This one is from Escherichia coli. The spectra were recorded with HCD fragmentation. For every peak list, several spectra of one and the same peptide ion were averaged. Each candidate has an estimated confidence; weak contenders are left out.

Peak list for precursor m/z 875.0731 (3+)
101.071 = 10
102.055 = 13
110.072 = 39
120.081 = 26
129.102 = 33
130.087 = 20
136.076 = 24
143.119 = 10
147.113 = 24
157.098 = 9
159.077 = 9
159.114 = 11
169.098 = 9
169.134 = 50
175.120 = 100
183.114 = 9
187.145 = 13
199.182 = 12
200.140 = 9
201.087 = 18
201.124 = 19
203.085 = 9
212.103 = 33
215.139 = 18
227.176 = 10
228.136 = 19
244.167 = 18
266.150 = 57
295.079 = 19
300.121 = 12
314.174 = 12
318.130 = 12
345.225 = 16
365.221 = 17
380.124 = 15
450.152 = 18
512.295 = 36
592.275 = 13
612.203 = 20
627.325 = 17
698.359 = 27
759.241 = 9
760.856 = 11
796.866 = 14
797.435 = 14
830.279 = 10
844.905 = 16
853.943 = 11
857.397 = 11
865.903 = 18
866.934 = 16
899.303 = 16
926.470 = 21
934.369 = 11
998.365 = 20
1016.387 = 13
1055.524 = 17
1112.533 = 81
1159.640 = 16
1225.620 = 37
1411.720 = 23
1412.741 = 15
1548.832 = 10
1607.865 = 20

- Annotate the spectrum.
  102.055: immonium E, 110.072: immonium H, 159.077: internal AS, 175.120: y1, 183.114: internal LS-H2O, 201.124: internal LS, 295.079: b2, 300.121: internal TTD-H2O, 318.130: internal TTD, 512.295: y4, 612.203: b5, 627.325: y5, 698.359: y6, 759.241: b6, 797.435: y7, 830.279: b7, 899.303: b8-H2O, 926.470: y8, 998.365: b9-H2O, 1016.387: b9, 1055.524: y9, 1112.533: y10, 1225.620: y11, 1411.720: y13, 1412.741: y13 M+1, 1607.865: y15

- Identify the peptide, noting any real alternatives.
  M[Oxidation]M[Oxidation]TTDM[Oxidation]ASVPVSVIGEEVADLSHR - 0.99

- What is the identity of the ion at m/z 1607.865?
  m/z 1607.865, ion y15, the last 15 residues (PVSVIGEEVADLSHR), charge 1+.

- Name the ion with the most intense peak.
  The annotation at m/z 175.120 is y1, which stands for the last residue (R), charge 1+.